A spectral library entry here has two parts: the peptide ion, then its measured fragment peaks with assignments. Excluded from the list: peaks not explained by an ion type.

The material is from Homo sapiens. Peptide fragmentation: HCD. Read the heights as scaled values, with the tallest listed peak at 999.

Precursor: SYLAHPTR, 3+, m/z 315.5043
110.072=357 = imm(H)
136.076=335 = imm(Y)
157.134=69 = int. LA-28
175.120=132 = y1
181.109=43 = int. AH-28
185.130=27 = int. LA
187.114=55 = y3^2
209.104=177 = int. AH
223.108=917 = a2
235.120=26 = int. HP
246.638=25 = y4-18^2
249.160=85 = int. YL-28
251.103=49 = b2
255.644=542 = y4^2
276.167=54 = y2
277.155=35 = int. YL
291.162=149 = y5^2
322.188=175 = int. LAH
347.704=233 = y6^2
355.210=31 = y3-18
356.194=42 = y3-17
373.221=999 = y3
429.235=41 = y7^2
510.281=184 = y4
581.318=206 = y5
Confidence: very strong, 99%

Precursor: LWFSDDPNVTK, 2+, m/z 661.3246
120.081=878 = imm(F)
129.102=465 = y1-18
130.086=94 = y1-17
147.112=267 = y1
159.091=443 = imm(W)
173.128=48 = int. VT-28
201.122=90 = int. VT
212.102=287 = int. PN
213.087=39 = int. DP
235.106=50 = int. FS
248.159=159 = y2
272.175=852 = a2
300.170=612 = b2
311.170=251 = int. PNV
347.228=53 = y3
412.218=95 = int. PNVT
461.271=40 = y4
465.159=40 = int. FSDD
541.298=37 = y5-17
558.323=999 = y5
788.380=43 = y7
875.411=401 = y8
1022.476=601 = y9
Confidence: very strong, 99%